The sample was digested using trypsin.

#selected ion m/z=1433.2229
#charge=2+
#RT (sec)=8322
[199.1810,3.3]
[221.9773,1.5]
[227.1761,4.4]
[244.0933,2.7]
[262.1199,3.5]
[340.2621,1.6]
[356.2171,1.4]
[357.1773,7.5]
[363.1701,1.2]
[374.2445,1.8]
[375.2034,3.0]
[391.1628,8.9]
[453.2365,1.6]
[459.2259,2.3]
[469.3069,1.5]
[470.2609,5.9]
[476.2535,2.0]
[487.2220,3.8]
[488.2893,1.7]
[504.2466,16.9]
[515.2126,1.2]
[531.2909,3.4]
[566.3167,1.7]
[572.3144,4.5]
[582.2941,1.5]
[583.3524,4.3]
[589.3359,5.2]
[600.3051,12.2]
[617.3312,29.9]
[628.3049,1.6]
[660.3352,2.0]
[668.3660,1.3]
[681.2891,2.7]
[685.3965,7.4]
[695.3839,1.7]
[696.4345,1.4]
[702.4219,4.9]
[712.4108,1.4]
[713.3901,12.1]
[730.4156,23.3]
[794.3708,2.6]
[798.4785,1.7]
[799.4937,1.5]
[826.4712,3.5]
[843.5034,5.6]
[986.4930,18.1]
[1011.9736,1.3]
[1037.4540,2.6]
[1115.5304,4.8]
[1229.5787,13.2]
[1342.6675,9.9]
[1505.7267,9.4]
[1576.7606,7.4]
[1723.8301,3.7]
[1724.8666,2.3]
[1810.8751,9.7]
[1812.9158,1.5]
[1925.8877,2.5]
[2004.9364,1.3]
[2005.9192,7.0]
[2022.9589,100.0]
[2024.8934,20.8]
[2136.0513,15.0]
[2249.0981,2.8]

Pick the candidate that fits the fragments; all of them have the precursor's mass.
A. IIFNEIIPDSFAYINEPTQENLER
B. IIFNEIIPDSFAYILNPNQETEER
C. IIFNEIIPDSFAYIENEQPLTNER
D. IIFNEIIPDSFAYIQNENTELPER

A, i.e. IIFNEIIPDSFAYINEPTQENLER. Tally of matched b and y ions: 21 for A, 17 for B, 18 for C and 17 for D.

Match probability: 0.99
Annotated peaks: 531.2909 = y(4), 660.3352 = y(5), 986.4930 = y(8), 1115.5304 = y(9), 1229.5787 = y(10), 1342.6675 = y(11), 1505.7267 = y(12), 1576.7606 = y(13), 1723.8301 = y(14), 1810.8751 = y(15), 1925.8877 = y(16), 2022.9589 = y(17), 1011.9736 = y(17) 2+, 2136.0513 = y(18), 2249.0981 = y(19), 227.1761 = b(2), 374.2445 = b(3), 488.2893 = b(4), 617.3312 = b(5), 730.4156 = b(6), 843.5034 = b(7), 2004.9364 = y(17)-H2O, 2005.9192 = y(17)-NH3, 600.3051 = b(5)-NH3, 712.4108 = b(6)-H2O, 713.3901 = b(6)-NH3, 826.4712 = b(7)-NH3, 199.1810 = a(2), 589.3359 = a(5), 702.4219 = a(6), 244.0933 = internal NE, 262.1199 = internal FN, 356.2171 = internal EII, 357.1773 = internal NEI, 375.2034 = internal IFN, 391.1628 = internal FNE, 470.2609 = internal NEII, 504.2466 = internal IFNE, 681.2891 = internal PDSFAY